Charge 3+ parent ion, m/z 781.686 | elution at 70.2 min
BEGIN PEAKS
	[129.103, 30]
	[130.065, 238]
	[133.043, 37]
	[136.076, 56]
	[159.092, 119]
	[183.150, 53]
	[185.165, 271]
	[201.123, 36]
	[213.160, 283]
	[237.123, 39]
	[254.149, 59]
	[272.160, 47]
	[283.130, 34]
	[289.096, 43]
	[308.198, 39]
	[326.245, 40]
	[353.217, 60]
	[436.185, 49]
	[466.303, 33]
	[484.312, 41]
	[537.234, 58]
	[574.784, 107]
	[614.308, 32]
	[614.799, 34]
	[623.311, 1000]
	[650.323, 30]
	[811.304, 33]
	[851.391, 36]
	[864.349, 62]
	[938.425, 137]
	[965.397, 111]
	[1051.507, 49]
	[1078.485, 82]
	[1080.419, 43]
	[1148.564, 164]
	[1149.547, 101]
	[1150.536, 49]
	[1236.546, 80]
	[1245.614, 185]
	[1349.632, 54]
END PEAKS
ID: YTC[Carbamidomethyl]QGNSWTPPISNSLTC[Carbamidomethyl]EK (probable, 90%)
Molecular formula: C99H151N27O35S2
Monoisotopic mass: 2342.0307 Da
Share of listed intensity explained: 58%
Cleavages seen: 9 of 19
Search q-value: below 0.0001
Identified fragments:
BEGIN PEAKS
	[129.103, 30] [y1-H2O]
	[130.065, 238] [?]
	[133.043, 37] [C(cam) immonium]
	[136.076, 56] [Y immonium]
	[159.092, 119] [W immonium]
	[183.150, 53] [?]
	[185.165, 271] [?]
	[201.123, 36] [int. IS]
	[213.160, 283] [?]
	[237.123, 39] [a2]
	[254.149, 59] [?]
	[272.160, 47] [?]
	[283.130, 34] [?]
	[289.096, 43] [int. C[Carbamidomethyl]Q]
	[308.198, 39] [int. PPI]
	[326.245, 40] [?]
	[353.217, 60] [?]
	[436.185, 49] [y3]
	[466.303, 33] [?]
	[484.312, 41] [?]
	[537.234, 58] [y4]
	[574.784, 107] [y10++]
	[614.308, 32] [y11-H2O++]
	[614.799, 34] [y11-NH3++]
	[623.311, 1000] [y11++]
	[650.323, 30] [y5]
	[811.304, 33] [b7]
	[851.391, 36] [y7]
	[864.349, 62] [?]
	[938.425, 137] [y8]
	[965.397, 111] [?]
	[1051.507, 49] [y9]
	[1078.485, 82] [?]
	[1080.419, 43] [b9-H2O]
	[1148.564, 164] [y10]
	[1149.547, 101] [?]
	[1150.536, 49] [?]
	[1236.546, 80] [?]
	[1245.614, 185] [y11]
	[1349.632, 54] [?]
END PEAKS

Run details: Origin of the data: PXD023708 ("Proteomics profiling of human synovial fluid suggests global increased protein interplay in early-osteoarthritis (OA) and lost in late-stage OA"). The material is from Homo sapiens. Conditions of this sample: material: synovial fluid; clinical group: knee osteoarthritis. Enzyme used for proteolysis: trypsin. Measured on Q Exactive HF-X (HCD).